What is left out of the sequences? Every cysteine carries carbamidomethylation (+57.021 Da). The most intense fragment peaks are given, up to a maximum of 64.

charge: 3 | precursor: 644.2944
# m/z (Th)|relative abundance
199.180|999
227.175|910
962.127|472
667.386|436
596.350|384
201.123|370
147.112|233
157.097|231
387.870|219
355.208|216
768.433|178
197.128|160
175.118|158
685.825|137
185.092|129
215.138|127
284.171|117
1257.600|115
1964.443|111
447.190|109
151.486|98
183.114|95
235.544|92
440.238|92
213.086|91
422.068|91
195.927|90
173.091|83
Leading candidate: SPFDDLEDDETALQHAK
Probability correct: 0.90
Modified residues: none
Chemical formula: C82H123N21O33
Theoretical neutral mass: 1929.8592 Da
Share of listed intensity explained: 36%
Source protein: Proteasome assembly chaperone 1 (TRIADDRAFT_56726, B3RWF1)
Precursor neutral mass: 1929.861 Da
Interpreted peaks: 147.112 y_1, 157.097 a_2, 185.092 b_2, 201.123 y_2-NH3, 355.208 y_3, 440.238 y_8-H2O++, 447.190 b_4, 596.350 y_5, 667.386 y_6, 768.433 y_7

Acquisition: Organism(s): Trichoplax sp. H2. Experimental condition: material: whole animals. Proteins were proteolysed with trypsin. Recorded with HCD fragmentation (instrument: Q Exactive).